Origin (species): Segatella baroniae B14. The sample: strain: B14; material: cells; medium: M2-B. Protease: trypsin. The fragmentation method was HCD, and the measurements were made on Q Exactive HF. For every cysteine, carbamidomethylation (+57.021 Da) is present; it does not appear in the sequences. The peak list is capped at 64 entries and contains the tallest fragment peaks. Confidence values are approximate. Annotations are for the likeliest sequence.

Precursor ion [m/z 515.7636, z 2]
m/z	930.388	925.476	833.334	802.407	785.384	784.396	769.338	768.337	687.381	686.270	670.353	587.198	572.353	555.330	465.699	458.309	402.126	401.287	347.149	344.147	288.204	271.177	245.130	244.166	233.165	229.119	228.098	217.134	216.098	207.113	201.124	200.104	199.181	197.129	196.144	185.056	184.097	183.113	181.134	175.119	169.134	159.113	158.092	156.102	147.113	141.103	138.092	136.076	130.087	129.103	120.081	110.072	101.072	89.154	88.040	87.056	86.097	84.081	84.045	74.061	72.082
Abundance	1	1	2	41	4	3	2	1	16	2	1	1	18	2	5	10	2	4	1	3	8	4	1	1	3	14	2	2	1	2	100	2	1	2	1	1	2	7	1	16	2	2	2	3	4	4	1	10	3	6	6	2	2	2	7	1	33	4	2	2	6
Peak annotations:
| m/z | ion |
|---|---|
| 175.119 | y1 +R |
| 288.204 | y2 +I |
| 401.287 | y3 +I |
| 458.309 | y4 +G |
| 572.353 | y5 +N |
| 687.381 | y6 +D |
| 802.407 | y7 +D |
| 229.119 | b2 +DL |
| 344.147 | b3 +D |
| 158.092 | y1-NH3 |
| 271.177 | y2-NH3 |
| 555.330 | y5-NH3 |
| 670.353 | y6-NH3 |
| 784.396 | y7-H2O |
| 785.384 | y7-NH3 |
| 88.040 | a1 |
| 201.124 | a2 |
| 402.126 | internal-DDNG |
| 86.097 | Imm-L/I |
| 87.056 | Imm-N |
Best match: DLDDNGIIR
Est. probability: 0.99
Other contenders: -
Molecular formula: C42H71N13O17
Calculated mass: 1029.5091 Da
Precursor mass error: +3.5 ppm
Matched intensity: 73%
Bond coverage: 7 of 8
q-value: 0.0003
Protein: DNA-directed RNA polymerase (rpoB_2, D8E069)
Observed mass: 1029.513 Da